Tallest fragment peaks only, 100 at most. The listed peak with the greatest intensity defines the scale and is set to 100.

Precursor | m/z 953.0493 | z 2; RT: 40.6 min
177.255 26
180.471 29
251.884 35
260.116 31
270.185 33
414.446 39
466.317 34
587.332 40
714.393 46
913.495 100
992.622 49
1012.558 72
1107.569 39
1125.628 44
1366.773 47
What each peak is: 714.393 y8, 913.495 y10 +AQ, 1012.558 y11 +V, 1125.628 y12 +L, 1366.773 y14 +LQ, 992.622 b9, 270.185 a3
Sequence: SPIIQLQLVAQGAPLGSGR [strong, 90%]
Mods: none | Molecular formula: C84H145N25O25 | Monoisotopic mass: 1904.0843 Da | Mass error: -0.2 ppm | Intensity explained: 59% | Bond coverage: 5 of 18 | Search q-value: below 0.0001 | Protein match: TIGR04255 family protein (FEAC_19840, A0A0D8FTJ7) | Taxon: Ferrimicrobium acidiphilum | Order not fixed by the main ion series: S1-Q5, L6-Q7, A10-Q11, G12-R19

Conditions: Species sampled: Ferrimicrobium acidiphilum DSM 19497. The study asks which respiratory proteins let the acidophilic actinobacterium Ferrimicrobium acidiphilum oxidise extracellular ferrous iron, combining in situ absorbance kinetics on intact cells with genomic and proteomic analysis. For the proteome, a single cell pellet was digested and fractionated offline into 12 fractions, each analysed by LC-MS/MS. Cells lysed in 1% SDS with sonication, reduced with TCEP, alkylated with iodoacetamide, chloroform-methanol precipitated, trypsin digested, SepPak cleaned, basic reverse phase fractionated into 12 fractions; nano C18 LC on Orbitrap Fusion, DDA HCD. Conditions of this sample: strain: DSM 19497; material: cells. The protease here was trypsin. Mass spectrometer Orbitrap Fusion, fragmentation HCD.